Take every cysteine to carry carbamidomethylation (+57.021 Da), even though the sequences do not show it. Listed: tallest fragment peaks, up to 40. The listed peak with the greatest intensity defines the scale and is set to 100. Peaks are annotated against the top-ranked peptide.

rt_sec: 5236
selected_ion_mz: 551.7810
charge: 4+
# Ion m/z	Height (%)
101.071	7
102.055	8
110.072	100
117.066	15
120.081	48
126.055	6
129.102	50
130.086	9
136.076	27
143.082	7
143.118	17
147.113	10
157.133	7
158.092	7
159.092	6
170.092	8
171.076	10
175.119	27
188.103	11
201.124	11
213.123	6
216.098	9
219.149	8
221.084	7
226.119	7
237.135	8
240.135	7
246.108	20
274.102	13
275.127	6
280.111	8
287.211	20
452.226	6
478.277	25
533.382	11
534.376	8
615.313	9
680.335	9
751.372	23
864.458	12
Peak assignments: 175.12 (y1 +R) | 478.28 (y4 +FGV) | 680.34 (y6 +SD) | 751.37 (y7 +A) | 864.46 (y8 +L) | 216.10 (b3 +GSA) | 452.23 (b5 +VH) | 158.09 (y1-NH3) | 117.07 (a2) | 188.10 (a3) | 237.14 (int(VH)) | 274.10 (int(ASD)) | 275.13 (int(HH)) | 615.31 (int(PPSYVA)) | 110.07 (imm. H) | 120.08 (imm. F) | 136.08 (imm. Y)
Suggested sequence: GSAVHHPPSYVAHLASDFGVR (prob. 90%)
Molecular formula: C99H146N30O28; Precursor mass error: +1.2 ppm; Bonds covered: 7 of 20

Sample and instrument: Sample: Homo sapiens. The method of fragmentation was HCD.